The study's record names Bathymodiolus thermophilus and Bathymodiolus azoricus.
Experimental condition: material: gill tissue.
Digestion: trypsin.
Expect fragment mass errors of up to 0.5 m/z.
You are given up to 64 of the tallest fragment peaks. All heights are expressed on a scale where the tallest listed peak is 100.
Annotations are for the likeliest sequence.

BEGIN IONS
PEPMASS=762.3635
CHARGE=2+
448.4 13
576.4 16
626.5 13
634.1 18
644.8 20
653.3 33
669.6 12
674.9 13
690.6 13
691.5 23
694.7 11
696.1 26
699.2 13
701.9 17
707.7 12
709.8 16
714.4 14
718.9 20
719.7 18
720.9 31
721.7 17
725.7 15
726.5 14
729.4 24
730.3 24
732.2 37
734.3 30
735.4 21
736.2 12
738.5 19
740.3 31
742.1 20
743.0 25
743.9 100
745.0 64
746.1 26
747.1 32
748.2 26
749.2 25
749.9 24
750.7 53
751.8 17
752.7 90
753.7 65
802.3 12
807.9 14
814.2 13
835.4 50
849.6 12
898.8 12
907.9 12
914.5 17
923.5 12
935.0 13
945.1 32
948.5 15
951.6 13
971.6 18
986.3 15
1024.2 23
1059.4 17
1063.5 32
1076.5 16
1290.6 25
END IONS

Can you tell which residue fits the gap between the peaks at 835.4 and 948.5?
It works out to 113.1, which fits leucine or isoleucine (L/I) (residue mass 113.1).

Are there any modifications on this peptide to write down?
No modification to report.

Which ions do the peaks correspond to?
835.4 (y7), 653.3 (y11(2+)), 1063.5 (y9), 1290.6 (b11), 1059.4 (b9-NH3), 1076.5 (b9), 576.4 (b5), 948.5 (y8), 448.4 (y4)

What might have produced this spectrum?
AFNQDINSWDVSK
Match probability: 99%

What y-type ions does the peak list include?
y4, y7, y8, y9 and y11.